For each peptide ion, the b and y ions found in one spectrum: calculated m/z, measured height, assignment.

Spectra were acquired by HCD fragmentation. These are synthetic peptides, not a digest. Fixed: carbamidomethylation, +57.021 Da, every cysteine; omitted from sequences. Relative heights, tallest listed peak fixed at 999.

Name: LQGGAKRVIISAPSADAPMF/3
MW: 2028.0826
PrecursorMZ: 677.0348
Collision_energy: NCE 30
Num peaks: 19
166.086 437 y1
242.150 145 b2
297.127 165 y2
299.171 34 b3
394.180 658 y3
465.217 31 y4
597.870 205 b12(2+)
646.396 30 b13(2+)
689.912 149 b14(2+)
711.426 29 b7
725.430 84 b15(2+)
782.944 999 b16(2+)
818.462 912 b17(2+)
866.989 29 b18(2+)
923.578 45 b9
932.509 87 b19(2+)
958.507 22 y19(2+)
1036.663 70 b10
1194.732 140 b12

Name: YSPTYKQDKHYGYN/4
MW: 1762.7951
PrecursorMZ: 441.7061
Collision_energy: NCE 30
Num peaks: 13
133.061 999 y1
251.103 504 b2
296.124 92 y2
449.203 58 b4
490.233 100 b12(3+)
505.241 299 y12(3+)
534.251 241 y13(3+)
576.775 48 y9(2+)
624.804 56 b10(2+)
658.307 111 y10(2+)
708.831 212 y11(2+)
734.846 286 b12(2+)
740.361 55 b6

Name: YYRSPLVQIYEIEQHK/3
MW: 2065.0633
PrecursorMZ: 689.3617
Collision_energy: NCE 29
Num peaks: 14
147.113 482 y1
284.172 182 y2
473.735 179 y7(2+)
504.269 404 b8(2+)
560.811 238 b9(2+)
594.306 119 y9(2+)
654.357 371 y5
780.404 627 b6
783.400 343 y6
879.472 517 b7
946.463 999 y7
1007.531 524 b8
1059.547 309 y8
1120.615 254 b9

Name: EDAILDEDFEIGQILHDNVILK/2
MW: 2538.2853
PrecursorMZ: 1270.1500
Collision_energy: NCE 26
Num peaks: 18
260.197 157 y2
316.114 450 b3
373.281 172 y3
429.198 338 b4
586.392 188 y5
701.419 345 y6
838.478 401 y7
901.379 181 b8
941.999 307 y16(2+)
951.562 329 y8
999.513 181 y17(2+)
1056.055 350 y18(2+)
1148.115 404 y20(2+)
1177.490 295 b10
1249.726 999 y11
1362.810 185 y12
1491.853 126 y13
1638.921 142 y14

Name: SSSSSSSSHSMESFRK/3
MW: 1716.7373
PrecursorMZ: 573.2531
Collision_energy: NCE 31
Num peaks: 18
147.113 71 y1
175.071 297 b2
262.103 16 b3
303.214 26 y2
442.718 22 y7(2+)
511.248 41 y8(2+)
537.314 31 y4
554.764 52 y9(2+)
598.280 132 y10(2+)
641.796 258 y11(2+)
666.357 49 y5
685.312 411 y12(2+)
728.828 517 y13(2+)
772.344 999 y14(2+)
797.397 40 y6
815.860 130 y15(2+)
884.429 90 y7
1021.488 22 y8

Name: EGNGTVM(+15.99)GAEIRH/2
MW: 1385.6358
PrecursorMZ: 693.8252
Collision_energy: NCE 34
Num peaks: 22
156.077 332 y1
187.071 64 b2
301.114 43 b3
312.178 280 y2
358.136 51 b4
415.203 97 y7(2+)
425.262 377 y3
459.183 39 b5
464.737 66 y8(2+)
515.261 27 y9(2+)
543.772 54 y10(2+)
554.305 251 y4
558.252 24 b6
600.793 28 y11(2+)
625.342 151 y5
629.304 43 y12(2+)
682.363 999 y6
829.398 636 y7
928.467 315 y8
1029.515 72 y9
1086.536 93 y10
1231.574 21 b12

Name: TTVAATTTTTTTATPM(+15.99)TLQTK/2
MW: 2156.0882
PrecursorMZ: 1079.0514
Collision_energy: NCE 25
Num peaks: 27
203.103 27 b2
248.160 96 y2
302.171 39 b3
373.208 129 b4
376.219 164 y3
444.245 134 b5
489.303 56 y4
545.293 71 b6
590.351 52 y5
646.341 33 b7
747.388 52 b8
834.439 999 y7
848.436 54 b9
928.469 22 y18(2+)
935.487 568 y8
949.484 35 b10
1006.524 341 y9
1107.571 437 y10
1208.619 457 y11
1309.667 512 y12
1323.664 78 b14
1410.714 519 y13
1511.762 428 y14
1612.810 338 y15
1713.858 300 y16
1784.895 97 y17
1855.932 27 y18

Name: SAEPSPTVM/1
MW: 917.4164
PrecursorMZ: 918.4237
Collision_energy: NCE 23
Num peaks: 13
159.076 3 b2
249.127 10 y2
288.119 25 b3
385.172 15 b4
447.227 509 y4
472.204 51 b5
534.259 19 y5
569.257 20 b6
631.312 999 y6
670.304 97 b7
760.355 111 y7
769.373 557 b8
831.392 4 y8

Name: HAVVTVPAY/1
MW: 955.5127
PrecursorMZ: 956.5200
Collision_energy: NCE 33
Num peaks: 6
209.103 862 b2
308.172 999 b3
350.171 193 y3
407.240 650 b4
508.288 759 b5
607.356 472 b6

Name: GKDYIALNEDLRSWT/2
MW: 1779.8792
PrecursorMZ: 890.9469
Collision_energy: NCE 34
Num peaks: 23
120.066 10 y1
186.124 347 b2
301.151 482 b3
306.145 23 y2
393.177 12 y3
464.214 338 b4
560.269 11 b10(2+)
577.298 105 b5
648.335 95 b6
662.362 759 y5
694.862 10 b12(2+)
738.378 18 b13(2+)
761.419 47 b7
777.389 130 y6
831.418 11 b14(2+)
906.432 118 y7
1020.474 402 y8
1119.532 12 b10
1133.559 451 y9
1204.596 999 y10
1317.680 301 y11
1480.743 139 y12
1595.770 160 y13

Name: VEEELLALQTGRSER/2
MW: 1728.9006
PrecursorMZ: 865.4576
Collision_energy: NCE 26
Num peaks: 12
175.119 862 y1
229.118 244 b2
391.194 118 y3
487.203 156 b4
565.817 88 y10(2+)
600.288 149 b5
622.359 454 y11(2+)
686.881 368 y12(2+)
751.402 999 y13(2+)
833.422 117 y7
1017.544 108 y9
1555.796 161 b14

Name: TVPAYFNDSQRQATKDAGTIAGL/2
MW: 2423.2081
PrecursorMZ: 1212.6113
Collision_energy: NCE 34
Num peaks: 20
189.123 118 y2
201.123 343 b2
260.160 99 y3
298.176 97 b3
369.213 123 b4
845.473 109 y9
947.458 147 b17(2+)
1028.508 148 y19(2+)
1112.553 999 y21(2+)
1279.607 132 b11
1301.717 122 y13
1478.702 144 b13
1516.808 208 y15
1579.750 94 b14
1631.835 90 y16
1707.845 134 b15
1745.878 118 y17
1822.872 88 b16
1892.946 124 y18
1893.909 137 b17

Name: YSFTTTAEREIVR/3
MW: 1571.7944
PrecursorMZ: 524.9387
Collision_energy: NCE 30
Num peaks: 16
175.119 81 y1
251.103 159 b2
274.187 4 y2
336.711 25 y5(2+)
387.271 14 y3
398.171 3 b3
401.233 8 y6(2+)
436.751 22 y7(2+)
487.275 61 y8(2+)
499.219 3 b4
516.314 9 y4
537.799 234 y9(2+)
588.323 511 y10(2+)
661.857 999 y11(2+)
672.415 3 y5
705.373 844 y12(2+)